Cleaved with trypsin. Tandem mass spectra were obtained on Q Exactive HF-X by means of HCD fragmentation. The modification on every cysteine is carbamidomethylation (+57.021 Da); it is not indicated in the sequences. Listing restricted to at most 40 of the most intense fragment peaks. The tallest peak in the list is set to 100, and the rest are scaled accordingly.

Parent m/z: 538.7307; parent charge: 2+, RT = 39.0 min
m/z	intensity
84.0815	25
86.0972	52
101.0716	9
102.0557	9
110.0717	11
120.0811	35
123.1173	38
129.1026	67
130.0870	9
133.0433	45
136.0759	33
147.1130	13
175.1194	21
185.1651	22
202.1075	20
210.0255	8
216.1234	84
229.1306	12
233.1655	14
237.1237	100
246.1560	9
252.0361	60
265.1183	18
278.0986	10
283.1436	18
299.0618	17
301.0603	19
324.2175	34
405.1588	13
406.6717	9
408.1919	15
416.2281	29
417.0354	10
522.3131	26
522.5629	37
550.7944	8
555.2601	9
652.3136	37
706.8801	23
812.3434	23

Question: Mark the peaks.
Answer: 147.11 -> y(1) +K, 408.19 -> y(3) +CT, 555.26 -> y(4) +F, 652.31 -> y(5) +P, 812.34 -> y(6) +C, 406.67 -> y(6)^2, 265.12 -> b(2) +TY, 129.10 -> y(1)-H2O, 130.09 -> y(1)-NH3, 237.12 -> a(2), 405.16 -> int. CPF, 84.08 -> Imm-K-NH3, 120.08 -> Imm-F, 133.04 -> Imm-C(cam), 136.08 -> Imm-Y

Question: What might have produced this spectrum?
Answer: TYCPFCTK (99%)